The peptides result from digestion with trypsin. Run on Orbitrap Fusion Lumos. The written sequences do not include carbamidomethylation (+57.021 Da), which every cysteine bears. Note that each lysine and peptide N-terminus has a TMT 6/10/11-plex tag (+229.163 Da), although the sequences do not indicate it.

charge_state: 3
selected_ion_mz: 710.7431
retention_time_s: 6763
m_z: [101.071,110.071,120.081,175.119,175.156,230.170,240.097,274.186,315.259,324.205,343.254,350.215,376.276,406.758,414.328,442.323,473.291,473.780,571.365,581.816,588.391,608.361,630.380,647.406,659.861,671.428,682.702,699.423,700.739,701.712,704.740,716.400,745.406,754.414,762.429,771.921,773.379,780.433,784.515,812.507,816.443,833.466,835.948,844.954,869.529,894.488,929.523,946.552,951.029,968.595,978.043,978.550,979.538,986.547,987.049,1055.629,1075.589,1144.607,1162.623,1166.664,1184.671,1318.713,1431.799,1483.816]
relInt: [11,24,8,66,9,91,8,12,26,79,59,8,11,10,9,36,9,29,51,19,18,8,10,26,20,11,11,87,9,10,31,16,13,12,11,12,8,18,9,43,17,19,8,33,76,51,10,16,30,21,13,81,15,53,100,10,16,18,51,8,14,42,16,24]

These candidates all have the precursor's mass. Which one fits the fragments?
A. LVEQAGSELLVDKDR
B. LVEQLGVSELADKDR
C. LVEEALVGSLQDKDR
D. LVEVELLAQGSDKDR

B, sequence LVEQLGVSELADKDR. Matches among the b and y ions: 15 for A, 28 for B, 12 for C and 12 for D.

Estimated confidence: 0.99
Labelled peaks: imm(Q) 101.071; y1+ 175.119; whole tag 230.170; a1+ 315.259; y3++ 324.205; b1+ 343.254; a2+ 414.328; b2+ 442.323; internal-DK 473.291; y6++ 473.780; b3+ 571.365; y8++ 581.816; y3-NH3+ 630.380; y3+ 647.406; y10++ 659.861; a4+ 671.428; b4+ 699.423; prec-H2O+++ 704.740; y11++ 716.400; y4-NH3+ 745.406; y4+ 762.429; y12-NH3++ 771.921; y12++ 780.433; a5+ 784.515; b5+ 812.507; y5-NH3+ 816.443; y5+ 833.466; y13-H2O++ 835.948; y13++ 844.954; b6+ 869.529; y14++ 894.488; y6-NH3+ 929.523; y6+ 946.552; b7+ 968.595; b14++ 978.550; b8+ 1055.629; y7+ 1075.589; y8-H2O+ 1144.607; y8+ 1162.623; b9-H2O+ 1166.664; b9+ 1184.671; y10+ 1318.713; y11+ 1431.799; b12+ 1483.816